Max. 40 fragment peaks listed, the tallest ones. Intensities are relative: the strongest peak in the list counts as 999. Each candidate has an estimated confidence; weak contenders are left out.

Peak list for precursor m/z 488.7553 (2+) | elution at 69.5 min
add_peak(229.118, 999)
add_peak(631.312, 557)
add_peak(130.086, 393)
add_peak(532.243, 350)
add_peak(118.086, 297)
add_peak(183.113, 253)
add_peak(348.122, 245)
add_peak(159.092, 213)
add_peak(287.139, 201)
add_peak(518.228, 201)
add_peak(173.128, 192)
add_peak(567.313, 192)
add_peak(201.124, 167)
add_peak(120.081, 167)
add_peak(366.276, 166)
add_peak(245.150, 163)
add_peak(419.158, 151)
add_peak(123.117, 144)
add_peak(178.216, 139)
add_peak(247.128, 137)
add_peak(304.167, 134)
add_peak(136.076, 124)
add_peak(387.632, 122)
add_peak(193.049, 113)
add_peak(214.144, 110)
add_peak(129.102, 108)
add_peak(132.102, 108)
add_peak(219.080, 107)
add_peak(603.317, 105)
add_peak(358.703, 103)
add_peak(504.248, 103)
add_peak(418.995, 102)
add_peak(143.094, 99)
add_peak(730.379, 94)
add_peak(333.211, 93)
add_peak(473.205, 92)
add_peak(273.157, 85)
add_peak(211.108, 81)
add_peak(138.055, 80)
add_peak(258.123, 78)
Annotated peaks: {"118.086": "y1 +V", "247.128": "y2 +E", "219.080": "b2 +AM[+15.9949]", "348.122": "b3 +E", "419.158": "b4 +A", "532.243": "b5 +L", "631.312": "b6 +V", "730.379": "b7 +V", "229.118": "y2-H2O", "567.313": "b6-CH4SO", "504.248": "a5", "603.317": "a6"}
Interpretation: AM[+15.9949]EALVVEV
Chance of being right: 99%
Precursor mass error: +1.4 ppm; Cleavages seen: 7 of 8; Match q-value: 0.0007; Protein: ATP-dependent RNA helicase A (DHX9, Q08211); Protein positions: 1106-1114; Organism: Homo sapiens; Stretches of unproven order: A1-M2

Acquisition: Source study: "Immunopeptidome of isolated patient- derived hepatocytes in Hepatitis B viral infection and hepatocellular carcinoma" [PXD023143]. Taxon: Homo sapiens. The sample: extract: HLA-I bound peptides (immunoprecipitation). Proteolytic digestion was not part of the sample preparation. Instrument = Orbitrap Fusion Lumos; fragmentation = HCD.